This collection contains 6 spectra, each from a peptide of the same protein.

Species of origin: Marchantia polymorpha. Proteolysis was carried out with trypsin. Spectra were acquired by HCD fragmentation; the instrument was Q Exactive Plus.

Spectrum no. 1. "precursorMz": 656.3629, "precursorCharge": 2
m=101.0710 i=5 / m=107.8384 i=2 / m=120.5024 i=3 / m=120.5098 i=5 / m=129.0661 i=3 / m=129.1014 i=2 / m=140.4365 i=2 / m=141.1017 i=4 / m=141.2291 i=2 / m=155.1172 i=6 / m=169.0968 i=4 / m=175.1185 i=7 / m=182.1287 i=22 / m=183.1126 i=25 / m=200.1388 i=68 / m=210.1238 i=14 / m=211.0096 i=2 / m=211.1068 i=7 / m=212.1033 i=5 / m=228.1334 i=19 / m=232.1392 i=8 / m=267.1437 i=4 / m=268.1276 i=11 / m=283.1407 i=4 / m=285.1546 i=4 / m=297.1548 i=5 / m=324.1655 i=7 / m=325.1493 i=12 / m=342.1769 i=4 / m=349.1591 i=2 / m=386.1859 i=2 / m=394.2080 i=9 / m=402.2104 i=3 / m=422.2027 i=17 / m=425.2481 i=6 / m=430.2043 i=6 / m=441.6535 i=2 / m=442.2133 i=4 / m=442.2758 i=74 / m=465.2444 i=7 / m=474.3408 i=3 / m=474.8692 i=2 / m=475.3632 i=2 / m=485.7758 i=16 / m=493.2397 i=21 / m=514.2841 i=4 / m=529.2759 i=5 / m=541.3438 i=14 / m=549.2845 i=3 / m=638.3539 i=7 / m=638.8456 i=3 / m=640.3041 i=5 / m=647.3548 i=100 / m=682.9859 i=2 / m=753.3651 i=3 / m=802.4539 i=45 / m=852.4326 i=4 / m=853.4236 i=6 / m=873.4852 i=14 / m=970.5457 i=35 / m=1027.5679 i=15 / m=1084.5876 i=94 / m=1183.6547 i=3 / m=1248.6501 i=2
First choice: QVGGPAFNVPLGR [almost certain]
Marked peaks: 101.0710 (a1); 141.1017 (internal PA-CO); 169.0968 (internal PA); 175.1185 (y1); 200.1388 (a2); 210.1238 (b2-H2O); 211.1068 (b2-NH3); 212.1033 (internal GGP); 228.1334 (b2); 232.1392 (y2); 267.1437 (b3-H2O); 268.1276 (b3-NH3); 283.1407 (internal GGPA); 285.1546 (b3); 324.1655 (b4-H2O); 325.1493 (b4-NH3); 342.1769 (b4); 422.2027 (b5-NH3); 425.2481 (y4-NH3); 430.2043 (internal PAFN); 442.2758 (y4); 485.7758 (y9(2+)); 493.2397 (b6-NH3); 514.2841 (y10(2+)); 529.2759 (internal PAFNV); 541.3438 (y5); 638.3539 (y6-NH3); 640.3041 (b7-NH3); 647.3548 (precursor-H2O(2+)); 753.3651 (b8-H2O); 802.4539 (y7); 852.4326 (b9-H2O); 853.4236 (b9-NH3); 873.4852 (y8); 970.5457 (y9); 1027.5679 (y10); 1084.5876 (y11); 1183.6547 (y12)

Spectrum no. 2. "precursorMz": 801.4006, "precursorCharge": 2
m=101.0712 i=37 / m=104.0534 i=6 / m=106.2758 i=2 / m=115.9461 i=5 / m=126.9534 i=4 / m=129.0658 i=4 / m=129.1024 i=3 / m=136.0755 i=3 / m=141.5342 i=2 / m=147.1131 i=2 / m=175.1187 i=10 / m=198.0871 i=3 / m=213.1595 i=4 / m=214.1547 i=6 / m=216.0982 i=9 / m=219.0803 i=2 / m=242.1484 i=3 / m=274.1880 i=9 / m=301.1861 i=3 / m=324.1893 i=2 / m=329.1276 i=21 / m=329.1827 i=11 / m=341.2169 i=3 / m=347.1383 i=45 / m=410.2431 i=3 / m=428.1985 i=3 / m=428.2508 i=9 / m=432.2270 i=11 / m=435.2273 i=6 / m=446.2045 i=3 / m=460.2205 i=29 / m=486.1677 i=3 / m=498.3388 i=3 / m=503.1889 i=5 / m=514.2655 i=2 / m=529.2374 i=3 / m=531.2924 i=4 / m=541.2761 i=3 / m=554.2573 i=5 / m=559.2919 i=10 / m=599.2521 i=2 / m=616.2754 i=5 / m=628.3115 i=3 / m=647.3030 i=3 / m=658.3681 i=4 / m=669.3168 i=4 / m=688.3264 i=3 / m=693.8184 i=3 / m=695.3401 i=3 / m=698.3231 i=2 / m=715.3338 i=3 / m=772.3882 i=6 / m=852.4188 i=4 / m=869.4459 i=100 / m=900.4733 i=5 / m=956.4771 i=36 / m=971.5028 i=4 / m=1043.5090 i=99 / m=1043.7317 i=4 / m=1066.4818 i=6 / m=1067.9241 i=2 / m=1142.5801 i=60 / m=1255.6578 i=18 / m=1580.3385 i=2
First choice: MSQIVSSPPNTGEVR [almost certain]
Marked peaks: 101.0712 (Imm-Q); 104.0534 (Imm-M); 175.1187 (y1); 198.0871 (internal SQ-H2O); 213.1595 (internal IV); 214.1547 (internal QI-CO); 216.0982 (internal SQ); 219.0803 (b2); 242.1484 (internal QI); 274.1880 (y2); 329.1276 (b3-H2O); 329.1827 (internal SQI); 341.2169 (internal QIV); 347.1383 (b3); 428.2508 (internal SQIV); 432.2270 (a4); 435.2273 (y8(2+)); 460.2205 (b4); 531.2924 (a5); 541.2761 (b5-H2O); 559.2919 (b5); 628.3115 (b6-H2O); 772.3882 (y7); 852.4188 (y8-NH3); 869.4459 (y8); 956.4771 (y9); 1043.5090 (y10); 1142.5801 (y11); 1255.6578 (y12)

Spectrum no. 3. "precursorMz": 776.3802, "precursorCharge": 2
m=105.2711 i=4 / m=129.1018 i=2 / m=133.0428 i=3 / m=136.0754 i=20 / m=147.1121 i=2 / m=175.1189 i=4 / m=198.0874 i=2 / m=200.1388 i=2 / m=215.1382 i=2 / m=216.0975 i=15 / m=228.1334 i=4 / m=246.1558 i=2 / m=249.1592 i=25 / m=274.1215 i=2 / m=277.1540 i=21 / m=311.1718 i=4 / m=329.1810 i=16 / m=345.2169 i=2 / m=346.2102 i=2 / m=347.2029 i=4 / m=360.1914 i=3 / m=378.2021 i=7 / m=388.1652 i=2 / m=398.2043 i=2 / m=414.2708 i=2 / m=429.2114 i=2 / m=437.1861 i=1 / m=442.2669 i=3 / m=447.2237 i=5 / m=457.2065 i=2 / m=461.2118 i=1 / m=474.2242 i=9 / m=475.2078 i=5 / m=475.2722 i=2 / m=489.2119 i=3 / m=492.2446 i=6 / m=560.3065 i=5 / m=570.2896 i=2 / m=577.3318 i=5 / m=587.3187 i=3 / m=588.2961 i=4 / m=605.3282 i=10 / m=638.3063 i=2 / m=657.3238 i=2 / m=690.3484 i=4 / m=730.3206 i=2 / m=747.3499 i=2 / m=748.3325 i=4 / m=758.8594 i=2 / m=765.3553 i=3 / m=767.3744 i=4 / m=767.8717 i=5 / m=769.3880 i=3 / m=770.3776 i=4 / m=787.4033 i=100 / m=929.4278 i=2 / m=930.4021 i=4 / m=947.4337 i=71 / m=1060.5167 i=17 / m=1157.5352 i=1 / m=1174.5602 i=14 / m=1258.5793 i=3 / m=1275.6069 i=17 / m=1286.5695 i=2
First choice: YLTNLC(cam)PTNGATAR [almost certain]
Marked peaks: 133.0428 (Imm-C(cam)); 136.0754 (Imm-Y); 175.1189 (y1); 198.0874 (internal TN-H2O); 200.1388 (internal NL-CO); 215.1382 (internal LT); 216.0975 (internal TN); 228.1334 (internal NL); 246.1558 (y2); 249.1592 (a2); 274.1215 (internal LC(cam)); 277.1540 (b2); 311.1718 (internal LTN-H2O); 329.1810 (internal LTN); 347.2029 (y3); 360.1914 (b3-H2O); 378.2021 (b3); 388.1652 (internal NLC(cam)); 442.2669 (internal LTNL); 474.2242 (y9(2+)); 489.2119 (internal TNLC(cam)); 492.2446 (b4); 577.3318 (a5); 587.3187 (b5-H2O); 588.2961 (b5-NH3); 605.3282 (b5); 638.3063 (y12(2+)); 690.3484 (y7); 747.3499 (b6-H2O); 748.3325 (b6-NH3); 765.3553 (b6); 767.3744 (precursor-H2O(2+)); 767.8717 (precursor-NH3(2+)); 769.3880 (y8-H2O); 770.3776 (y8-NH3); 787.4033 (y8); 929.4278 (y9-H2O); 930.4021 (y9-NH3); 947.4337 (y9); 1060.5167 (y10); 1157.5352 (y11-NH3); 1174.5602 (y11); 1258.5793 (y12-NH3); 1275.6069 (y12)

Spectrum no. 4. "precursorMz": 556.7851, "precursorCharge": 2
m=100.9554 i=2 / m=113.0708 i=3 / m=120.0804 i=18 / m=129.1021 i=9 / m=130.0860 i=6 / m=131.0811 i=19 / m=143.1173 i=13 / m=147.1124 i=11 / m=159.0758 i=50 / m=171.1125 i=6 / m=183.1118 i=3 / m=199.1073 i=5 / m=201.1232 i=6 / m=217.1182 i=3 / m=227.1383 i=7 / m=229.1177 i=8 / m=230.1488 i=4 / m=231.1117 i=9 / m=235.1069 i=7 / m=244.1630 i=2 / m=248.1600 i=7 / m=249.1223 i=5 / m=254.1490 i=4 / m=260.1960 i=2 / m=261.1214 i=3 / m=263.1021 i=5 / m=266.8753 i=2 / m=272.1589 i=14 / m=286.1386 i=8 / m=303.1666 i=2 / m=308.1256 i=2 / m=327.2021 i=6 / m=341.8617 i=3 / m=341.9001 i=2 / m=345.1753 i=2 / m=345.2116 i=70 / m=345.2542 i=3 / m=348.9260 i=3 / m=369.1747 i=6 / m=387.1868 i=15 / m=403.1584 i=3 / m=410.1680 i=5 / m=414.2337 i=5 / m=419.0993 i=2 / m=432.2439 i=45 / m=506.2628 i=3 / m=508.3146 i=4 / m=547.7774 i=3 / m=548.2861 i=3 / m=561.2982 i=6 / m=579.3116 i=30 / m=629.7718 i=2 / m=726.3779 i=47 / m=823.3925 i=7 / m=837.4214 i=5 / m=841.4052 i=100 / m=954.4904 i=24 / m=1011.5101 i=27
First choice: TGLDFFSPTK [almost certain]
Marked peaks: 120.0804 (Imm-F); 129.1021 (y1-H2O); 130.0860 (y1-NH3); 131.0811 (a2); 143.1173 (internal GL-CO); 147.1124 (y1); 159.0758 (b2); 171.1125 (internal GL); 199.1073 (internal PT); 201.1232 (internal LD-CO); 229.1177 (internal LD); 230.1488 (y2-H2O); 235.1069 (internal FS); 244.1630 (a3); 248.1600 (y2); 254.1490 (b3-H2O); 263.1021 (internal DF); 272.1589 (b3); 286.1386 (internal GLD); 327.2021 (y3-H2O); 345.2116 (y3); 369.1747 (b4-H2O); 387.1868 (b4); 410.1680 (internal DFF); 414.2337 (y4-H2O); 432.2439 (y4); 506.2628 (y9(2+)); 547.7774 (precursor-H2O(2+)); 561.2982 (y5-H2O); 579.3116 (y5); 726.3779 (y6); 823.3925 (y7-H2O); 841.4052 (y7); 954.4904 (y8); 1011.5101 (y9)

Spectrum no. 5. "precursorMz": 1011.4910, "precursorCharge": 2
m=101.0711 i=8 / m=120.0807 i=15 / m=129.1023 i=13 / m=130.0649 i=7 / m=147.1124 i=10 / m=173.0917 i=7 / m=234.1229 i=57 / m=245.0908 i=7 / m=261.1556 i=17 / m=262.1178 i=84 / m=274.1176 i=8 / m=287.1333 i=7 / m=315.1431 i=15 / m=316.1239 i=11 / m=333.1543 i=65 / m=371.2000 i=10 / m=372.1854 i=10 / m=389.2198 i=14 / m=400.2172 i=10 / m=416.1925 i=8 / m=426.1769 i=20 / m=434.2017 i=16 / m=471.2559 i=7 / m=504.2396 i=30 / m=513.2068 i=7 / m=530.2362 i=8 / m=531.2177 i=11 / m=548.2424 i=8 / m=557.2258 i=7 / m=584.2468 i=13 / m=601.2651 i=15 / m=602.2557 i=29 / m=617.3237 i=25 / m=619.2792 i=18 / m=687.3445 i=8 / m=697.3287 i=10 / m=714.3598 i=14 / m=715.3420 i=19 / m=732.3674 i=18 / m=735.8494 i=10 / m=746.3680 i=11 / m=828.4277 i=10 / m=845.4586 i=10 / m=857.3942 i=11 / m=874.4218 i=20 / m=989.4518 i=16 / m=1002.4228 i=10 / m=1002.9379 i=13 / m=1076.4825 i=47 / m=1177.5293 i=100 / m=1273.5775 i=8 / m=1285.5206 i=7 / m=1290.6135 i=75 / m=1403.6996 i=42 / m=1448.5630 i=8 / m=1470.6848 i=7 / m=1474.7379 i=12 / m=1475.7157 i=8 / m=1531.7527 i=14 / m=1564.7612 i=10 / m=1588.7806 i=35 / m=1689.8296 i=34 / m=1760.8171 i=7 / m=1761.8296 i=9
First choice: NFATGGALLTSDQELDQNK [almost certain]
Marked peaks: 101.0711 (Imm-Q); 120.0807 (Imm-F); 129.1023 (y1-H2O); 147.1124 (y1); 173.0917 (internal AT); 234.1229 (a2); 245.0908 (b2-NH3); 261.1556 (y2); 262.1178 (b2); 287.1333 (internal ATGG); 315.1431 (b3-H2O); 316.1239 (b3-NH3); 333.1543 (b3); 371.2000 (y3-H2O); 372.1854 (y3-NH3); 416.1925 (b4-H2O); 434.2017 (b4); 504.2396 (y4); 530.2362 (b6-H2O); 531.2177 (b6-NH3); 548.2424 (b6); 601.2651 (b7-H2O); 602.2557 (b7-NH3); 617.3237 (y5); 619.2792 (b7); 714.3598 (b8-H2O); 715.3420 (b8-NH3); 732.3674 (b8); 746.3680 (y6); 828.4277 (b9-NH3); 845.4586 (b9); 857.3942 (y7-NH3); 874.4218 (y7); 989.4518 (y8); 1076.4825 (y9); 1177.5293 (y10); 1273.5775 (y11-NH3); 1290.6135 (y11); 1403.6996 (y12); 1474.7379 (y13); 1531.7527 (y14); 1588.7806 (y15); 1689.8296 (y16); 1761.8296 (b17)

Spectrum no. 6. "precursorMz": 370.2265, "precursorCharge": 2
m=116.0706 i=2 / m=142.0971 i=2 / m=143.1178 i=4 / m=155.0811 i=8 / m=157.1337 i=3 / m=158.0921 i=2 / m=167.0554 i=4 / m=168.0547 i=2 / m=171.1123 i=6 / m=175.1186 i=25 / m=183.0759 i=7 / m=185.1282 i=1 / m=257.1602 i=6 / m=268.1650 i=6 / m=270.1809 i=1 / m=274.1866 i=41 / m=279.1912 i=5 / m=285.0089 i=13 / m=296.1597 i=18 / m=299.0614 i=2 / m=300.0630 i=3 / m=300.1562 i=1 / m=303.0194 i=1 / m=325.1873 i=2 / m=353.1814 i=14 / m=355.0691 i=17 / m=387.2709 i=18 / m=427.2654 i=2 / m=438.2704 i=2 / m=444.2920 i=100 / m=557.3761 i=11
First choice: (pyro)-QALGLVR [almost certain]
Marked peaks: 143.1178 (internal LG-CO); 155.0811 (a2); 157.1337 (internal AL-CO); 158.0921 (y1-NH3); 171.1123 (internal LG); 175.1186 (y1); 183.0759 (b2); 185.1282 (internal AL); 257.1602 (y2-NH3); 268.1650 (a3); 270.1809 (internal GLV); 274.1866 (y2); 279.1912 (y5(2+)); 296.1597 (b3); 325.1873 (a4); 353.1814 (b4); 387.2709 (y3); 427.2654 (y4-NH3); 444.2920 (y4); 557.3761 (y5)

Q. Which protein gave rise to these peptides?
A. peroxidase (AXG93_1847s1510, A0A176VIS0).

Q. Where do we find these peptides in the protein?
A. QVGGPAFNVPLGR (274-286), YLTNLCPTNGATAR (359-372), TGLDFFSPTK (373-382), NFATGGALLTSDQELDQNK (390-408), QALGLVR (409-415), MSQIVSSPPNTGEVR (435-449).

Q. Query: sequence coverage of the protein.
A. They cover 78 of 481 residues (16%).